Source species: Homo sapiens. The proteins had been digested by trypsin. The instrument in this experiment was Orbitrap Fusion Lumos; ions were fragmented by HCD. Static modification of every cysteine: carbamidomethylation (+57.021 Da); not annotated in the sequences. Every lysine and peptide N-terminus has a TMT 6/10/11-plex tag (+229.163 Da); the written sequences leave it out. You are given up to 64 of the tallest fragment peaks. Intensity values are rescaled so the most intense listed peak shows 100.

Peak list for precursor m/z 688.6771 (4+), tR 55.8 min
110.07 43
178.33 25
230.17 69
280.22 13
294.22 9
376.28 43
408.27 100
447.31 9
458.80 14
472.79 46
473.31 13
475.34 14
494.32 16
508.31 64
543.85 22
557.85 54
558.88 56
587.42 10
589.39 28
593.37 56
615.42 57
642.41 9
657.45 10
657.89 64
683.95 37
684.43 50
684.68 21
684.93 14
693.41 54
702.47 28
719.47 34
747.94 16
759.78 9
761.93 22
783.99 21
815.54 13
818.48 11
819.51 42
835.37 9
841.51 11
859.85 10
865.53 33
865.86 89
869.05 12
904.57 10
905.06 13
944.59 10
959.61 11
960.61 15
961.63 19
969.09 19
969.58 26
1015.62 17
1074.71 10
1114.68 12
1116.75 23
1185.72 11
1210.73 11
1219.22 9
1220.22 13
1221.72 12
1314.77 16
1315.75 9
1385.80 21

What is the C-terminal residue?
K (lysine).

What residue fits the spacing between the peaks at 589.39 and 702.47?
Observed difference: 113.08. Matching residue: leucine or isoleucine (L/I). Residue mass: 113.08.

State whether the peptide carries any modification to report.
Nope.

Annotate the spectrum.
376.28  y1 +K
475.34  y2 +V
589.39  y3 +N
702.47  y4 +L
1116.75  y6 +GK
558.88  y6++
615.42  y7++ +L
683.95  y8++ +H
719.47  y9++ +A
783.99  y10++ +E
819.51  y11++ +A
869.05  y12++ +V
904.57  y13++ +A
969.09  y14++ +E
587.42  b1 +K
294.22  b1++
815.54  b3 +LD
408.27  b3++
944.59  b4 +E
472.79  b4++
1015.62  b5 +A
508.31  b5++
1114.68  b6 +V
557.85  b6++
1185.72  b7 +A
593.37  b7++
1314.77  b8 +E
657.89  b8++
1385.80  b9 +A
693.41  b9++
761.93  b10++ +H
818.48  b11++ +L
759.78  b15+++
642.41  int. GKLN
110.07  imm H
230.17  whole tag
905.06  y13++ iso1
969.58  y14++ iso1

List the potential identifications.
KLDEAVAEAHLGKLNVK - very strong, 99%

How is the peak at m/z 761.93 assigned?
That peak, m/z 761.93, is b10++: the first 10 residues (KLDEAVAEAH), charge 2+.

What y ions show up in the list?
y1, y2, y3, y4, y6, y7, y8, y9, y10, y11, y12, y13 and y14.